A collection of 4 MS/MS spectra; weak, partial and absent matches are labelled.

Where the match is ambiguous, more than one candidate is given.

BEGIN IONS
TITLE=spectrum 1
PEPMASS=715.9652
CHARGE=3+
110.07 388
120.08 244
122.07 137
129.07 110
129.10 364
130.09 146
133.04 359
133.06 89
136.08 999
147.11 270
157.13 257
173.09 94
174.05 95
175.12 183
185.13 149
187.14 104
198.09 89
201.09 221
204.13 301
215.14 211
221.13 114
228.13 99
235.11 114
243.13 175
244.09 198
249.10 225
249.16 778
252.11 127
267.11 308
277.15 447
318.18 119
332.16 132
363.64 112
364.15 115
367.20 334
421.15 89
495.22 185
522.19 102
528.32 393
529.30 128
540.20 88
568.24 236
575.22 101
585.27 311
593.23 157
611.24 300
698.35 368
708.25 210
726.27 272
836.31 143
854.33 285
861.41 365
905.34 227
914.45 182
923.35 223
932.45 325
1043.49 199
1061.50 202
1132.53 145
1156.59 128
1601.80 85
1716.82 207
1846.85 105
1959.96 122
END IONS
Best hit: not identified

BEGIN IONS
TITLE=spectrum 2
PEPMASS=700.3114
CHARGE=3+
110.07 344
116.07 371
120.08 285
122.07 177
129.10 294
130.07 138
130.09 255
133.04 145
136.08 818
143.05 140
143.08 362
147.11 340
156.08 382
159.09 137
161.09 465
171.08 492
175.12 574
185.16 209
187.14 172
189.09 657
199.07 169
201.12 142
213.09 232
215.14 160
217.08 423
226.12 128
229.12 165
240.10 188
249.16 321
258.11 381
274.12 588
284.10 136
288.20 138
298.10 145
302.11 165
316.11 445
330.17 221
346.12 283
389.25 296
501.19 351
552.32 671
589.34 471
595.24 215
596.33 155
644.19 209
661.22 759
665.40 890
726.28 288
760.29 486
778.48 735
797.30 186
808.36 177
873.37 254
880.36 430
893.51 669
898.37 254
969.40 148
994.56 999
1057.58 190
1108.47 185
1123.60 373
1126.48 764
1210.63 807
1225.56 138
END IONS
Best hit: VGDFGLVTAMNDTSNDGEEK
Confidence: 90%
Competing matches: n/a
Error: -1.8 ppm | Order taken from the database: V1-L6, V7-M10, D12-T13, S14-E19
What each peak is: 994.56 = y9 | 661.22 = b13^2 | 778.48 = y7 | 589.34 = b6 | 147.11 = y1 | 129.10 = a2 or y1-18 | 120.08 = immonium F | 1108.47 = y10

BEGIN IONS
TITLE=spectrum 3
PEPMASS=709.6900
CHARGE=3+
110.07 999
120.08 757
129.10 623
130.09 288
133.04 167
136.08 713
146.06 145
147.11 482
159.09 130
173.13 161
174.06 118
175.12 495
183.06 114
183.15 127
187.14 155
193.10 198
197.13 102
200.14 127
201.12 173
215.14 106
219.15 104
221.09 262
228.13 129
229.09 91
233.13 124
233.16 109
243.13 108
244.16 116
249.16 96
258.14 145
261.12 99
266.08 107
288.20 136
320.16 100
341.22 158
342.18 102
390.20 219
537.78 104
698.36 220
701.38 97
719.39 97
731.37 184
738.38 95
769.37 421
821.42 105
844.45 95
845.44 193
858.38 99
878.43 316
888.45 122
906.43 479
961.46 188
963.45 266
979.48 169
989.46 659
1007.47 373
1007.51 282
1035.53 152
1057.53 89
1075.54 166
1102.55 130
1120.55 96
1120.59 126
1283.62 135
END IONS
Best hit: NEDQIKNFMEFSRLVEK
Confidence: 95%
Competing matches: n/a
Error: +0.7 ppm | Order taken from the database: N1-Q4, I5-F8, S12-E16
What each peak is: 120.08 = immonium F | 989.46 = b8 | 129.10 = y1-18 | 147.11 = y1 | 1007.47 = y8 | 878.43 = y7 | 731.37 = y6 | 258.14 = y2-18 | 244.16 = b2 or b4^2 | 821.42 = y13^2 | 1120.55 = b9 or y9-18

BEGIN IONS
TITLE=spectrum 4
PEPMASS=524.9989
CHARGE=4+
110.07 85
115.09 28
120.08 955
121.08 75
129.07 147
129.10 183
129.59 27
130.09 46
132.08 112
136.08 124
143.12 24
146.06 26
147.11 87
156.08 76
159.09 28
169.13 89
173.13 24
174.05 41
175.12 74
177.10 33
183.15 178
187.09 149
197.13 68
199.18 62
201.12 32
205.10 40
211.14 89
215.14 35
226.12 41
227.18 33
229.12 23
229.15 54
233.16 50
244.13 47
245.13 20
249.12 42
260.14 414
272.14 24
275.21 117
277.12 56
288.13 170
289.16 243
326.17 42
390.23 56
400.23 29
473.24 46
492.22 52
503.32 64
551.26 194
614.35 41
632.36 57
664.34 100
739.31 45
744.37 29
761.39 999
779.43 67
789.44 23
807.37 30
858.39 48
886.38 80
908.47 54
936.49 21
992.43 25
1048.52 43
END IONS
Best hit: EVTTEESETEDSKELDKK
Confidence: 90%
Competing matches: n/a
Error: +1.0 ppm | Order taken from the database: E1-V2, T3-K13
What each peak is: 129.10 = y1-18 | 275.21 = y2 | 211.14 = b2-18 | 147.11 = y1 | 503.32 = y4 | 632.36 = y5 | 390.23 = y3 | 229.15 = b2 | 614.35 = y5-18 | 201.12 = a2

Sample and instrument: The study covers Spodoptera frugiperda and Trichoplusia ni. The protease here was trypsin. Fragment masses are of low resolution, good to about 0.5 m/z.